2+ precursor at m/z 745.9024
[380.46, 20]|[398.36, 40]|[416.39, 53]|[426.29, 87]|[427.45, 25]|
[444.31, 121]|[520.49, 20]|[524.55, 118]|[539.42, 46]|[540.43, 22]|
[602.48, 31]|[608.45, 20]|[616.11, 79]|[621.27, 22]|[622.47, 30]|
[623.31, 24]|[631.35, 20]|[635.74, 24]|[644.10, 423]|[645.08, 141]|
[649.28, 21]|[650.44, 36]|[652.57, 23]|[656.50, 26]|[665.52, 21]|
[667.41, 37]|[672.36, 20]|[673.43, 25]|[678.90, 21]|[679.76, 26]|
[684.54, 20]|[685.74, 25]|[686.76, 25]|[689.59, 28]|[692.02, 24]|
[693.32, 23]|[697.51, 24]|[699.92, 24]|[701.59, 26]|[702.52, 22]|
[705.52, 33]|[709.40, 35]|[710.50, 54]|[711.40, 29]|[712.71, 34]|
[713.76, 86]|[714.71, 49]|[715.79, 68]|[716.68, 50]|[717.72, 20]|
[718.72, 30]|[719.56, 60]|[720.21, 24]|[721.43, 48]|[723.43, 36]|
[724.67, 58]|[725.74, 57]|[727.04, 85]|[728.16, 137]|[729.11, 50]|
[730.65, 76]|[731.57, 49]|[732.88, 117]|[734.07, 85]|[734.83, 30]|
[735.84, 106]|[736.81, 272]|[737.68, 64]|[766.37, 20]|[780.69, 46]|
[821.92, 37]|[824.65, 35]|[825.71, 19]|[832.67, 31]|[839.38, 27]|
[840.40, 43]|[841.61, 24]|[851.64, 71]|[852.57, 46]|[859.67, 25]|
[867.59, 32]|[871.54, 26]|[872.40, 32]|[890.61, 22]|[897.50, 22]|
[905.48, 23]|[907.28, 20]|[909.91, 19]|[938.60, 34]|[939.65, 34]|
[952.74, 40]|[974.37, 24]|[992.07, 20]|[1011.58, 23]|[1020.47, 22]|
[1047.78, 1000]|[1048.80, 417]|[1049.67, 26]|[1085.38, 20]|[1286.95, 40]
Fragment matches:
539.42: y5
667.41: y6 +Q
780.69: y7 +L
851.64: y8 +A
1047.78: y10 +PV
444.31: b5
824.65: b9
952.74: b10 +Q
426.29: b5-H2O
622.47: b7-H2O
416.39: a5
524.55: y10²⁺ or b6-NH3
736.81: precursor-H2O²⁺
540.43: y5+i
825.71: b9+i
852.57: y8+i
1048.80: y10+i
Peptide: ATN(deam)GVPVALQGQVVH
Match confidence: fairly high, 95%
Also possible: nothing close
Chemical formula: C65H107N19O21
Matched intensity: 41%

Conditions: organism=Selaginella moellendorffii. Conditions of this sample: run type: fraction series; material: green tissue; extract: native protein extract, size exclusion chromatography; fraction: SEC fraction 04. Cleavage enzyme: trypsin. Instrument of acquisition: Orbitrap Fusion Lumos. Fragment tolerance: 0.5 m/z.